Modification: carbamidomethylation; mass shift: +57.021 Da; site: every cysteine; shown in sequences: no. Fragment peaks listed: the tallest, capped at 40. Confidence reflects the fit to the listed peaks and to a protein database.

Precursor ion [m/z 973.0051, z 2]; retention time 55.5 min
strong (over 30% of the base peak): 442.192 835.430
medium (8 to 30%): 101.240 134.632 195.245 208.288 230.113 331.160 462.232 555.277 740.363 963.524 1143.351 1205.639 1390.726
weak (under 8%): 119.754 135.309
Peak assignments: 835.430 [y_7]; 442.192 [b_4]; 1390.726 [y_12]; 740.363 [b_7]; 555.277 [b_5]; 230.113 [TQ internal]; 963.524 [y_8]; 1205.639 [y_10]; 331.160 [TTQ internal]; 462.232 [y_4]
Peptide: (pyro)-QTTQINAELKPYITEGR
Probability correct: 0.90
Formula: C85H137N23O29
Intensity explained: 79%
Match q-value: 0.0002
Source protein: Oxidoreductase NAD-binding domain-containing protein 1 (OXNAD1, Q96HP4)
Protein positions: 248-264
Observed mass: 1943.996 Da
Stretches of unproven order: Q1-Q4, N6-A7, E8-L9, P11-I13, T14-R17

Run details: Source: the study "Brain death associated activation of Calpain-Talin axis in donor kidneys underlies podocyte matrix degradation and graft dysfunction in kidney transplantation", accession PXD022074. Sample source (organism): Homo sapiens. Experimental condition: run type: fraction series; material: kidney cortex biopsy, pooled; fraction: gel slice 17. Digestion enzyme: trypsin. Mass spectrometer: Q Exactive HF.